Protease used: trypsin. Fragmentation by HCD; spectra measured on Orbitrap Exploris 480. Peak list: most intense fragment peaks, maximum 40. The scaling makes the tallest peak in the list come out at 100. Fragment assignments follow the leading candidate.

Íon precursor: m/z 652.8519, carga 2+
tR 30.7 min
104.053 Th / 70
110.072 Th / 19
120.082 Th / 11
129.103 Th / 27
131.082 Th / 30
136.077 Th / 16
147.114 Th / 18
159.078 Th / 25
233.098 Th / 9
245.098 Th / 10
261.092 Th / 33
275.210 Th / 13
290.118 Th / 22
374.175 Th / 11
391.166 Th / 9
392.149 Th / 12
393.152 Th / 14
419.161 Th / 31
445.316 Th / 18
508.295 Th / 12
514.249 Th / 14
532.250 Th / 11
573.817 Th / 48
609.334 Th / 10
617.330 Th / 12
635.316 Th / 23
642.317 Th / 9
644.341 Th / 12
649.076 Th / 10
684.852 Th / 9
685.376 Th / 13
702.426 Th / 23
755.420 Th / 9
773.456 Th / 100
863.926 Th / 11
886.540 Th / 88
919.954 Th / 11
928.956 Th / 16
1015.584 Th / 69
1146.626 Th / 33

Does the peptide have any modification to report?
Nope.

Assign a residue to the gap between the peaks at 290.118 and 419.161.
With a residue mass of 129.043, glutamate (E) matches the gap of 129.043.

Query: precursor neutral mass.
The calculation (m/z − 1.00728) × 2 returns 1303.689 Da.

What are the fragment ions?
ion	m/z
y1 +K	147.114
y2 +K	275.210
y4 +GL	445.316
y6 +QE	702.426
y7 +A	773.456
y8 +L	886.540
y9 +E	1015.584
y9++	508.295
y10 +M	1146.626
y10++	573.817
y11++ +A	609.334
b2 +SA	159.078
b3 +M	290.118
b4 +E	419.161
b5 +L	532.250
y1-H2O	129.103
a2	131.082
a4	391.166
precursor-NH3++	644.341
internal ME-CO	233.098
internal ME	261.092
internal MEL	374.175
M immonium	104.053

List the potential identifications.
SAMELAQEGLKK
Match confidence: confident, 99%

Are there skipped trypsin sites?
The missed-cleavage count is 1, with no cut after K11.

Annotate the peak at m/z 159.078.
The m/z 159.078 peak is b2, meaning the first 2 residues (SA), charge 1+.